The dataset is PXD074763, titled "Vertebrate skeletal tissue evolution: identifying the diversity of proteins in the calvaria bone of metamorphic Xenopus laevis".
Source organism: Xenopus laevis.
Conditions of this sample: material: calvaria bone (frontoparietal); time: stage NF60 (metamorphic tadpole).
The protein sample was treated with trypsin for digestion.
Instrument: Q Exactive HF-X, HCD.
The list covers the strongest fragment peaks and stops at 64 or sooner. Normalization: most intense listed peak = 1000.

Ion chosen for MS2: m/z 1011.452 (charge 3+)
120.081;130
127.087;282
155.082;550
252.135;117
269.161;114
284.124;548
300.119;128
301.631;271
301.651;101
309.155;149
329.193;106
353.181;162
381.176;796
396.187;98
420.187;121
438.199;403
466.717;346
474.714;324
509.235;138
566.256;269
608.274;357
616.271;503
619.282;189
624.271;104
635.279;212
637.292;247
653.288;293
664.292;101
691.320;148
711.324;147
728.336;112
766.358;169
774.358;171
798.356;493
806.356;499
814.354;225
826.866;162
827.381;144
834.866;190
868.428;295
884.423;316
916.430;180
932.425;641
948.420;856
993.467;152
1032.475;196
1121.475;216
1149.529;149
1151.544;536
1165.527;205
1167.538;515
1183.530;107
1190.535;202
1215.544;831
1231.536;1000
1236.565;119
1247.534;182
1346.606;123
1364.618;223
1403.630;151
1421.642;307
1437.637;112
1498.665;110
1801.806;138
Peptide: GPPGP[Oxidation]SGSPGPQGFQGPPGEPGEP[Oxidation]GSSGAM[Oxidation]GPR [speculative]; alternatively GPP[Oxidation]GPSGSPGPQGFQGPPGEPGEP[Oxidation]GSSGAM[Oxidation]GPR [speculative]
Localization is not certain.
Observed mass: 3031.334 Da
Fragment matches (top candidate):
mz,ion
120.08,imm. F
127.09,a2
155.08,b2
252.14,b3
284.12,int. PGE
300.12,int. GEP[Oxidation]
309.16,b4
329.19,y3
381.18,int. PPGE
438.20,int. PGEPG
474.71,y10^2+
509.24,b6
566.26,b7
616.27,y13^2+
635.28,b8-18
653.29,b8
691.32,y7
774.36,y17-64^2+
806.36,y17^2+
834.87,y18^2+
884.42,y10-64
948.42,y10
1032.48,b12
1167.54,y13-64
1190.54,y25^2+
1231.54,y13
1236.57,b14
1346.61,b15-18
1364.62,b15
1403.63,b16-18
1421.64,b16
1801.81,b20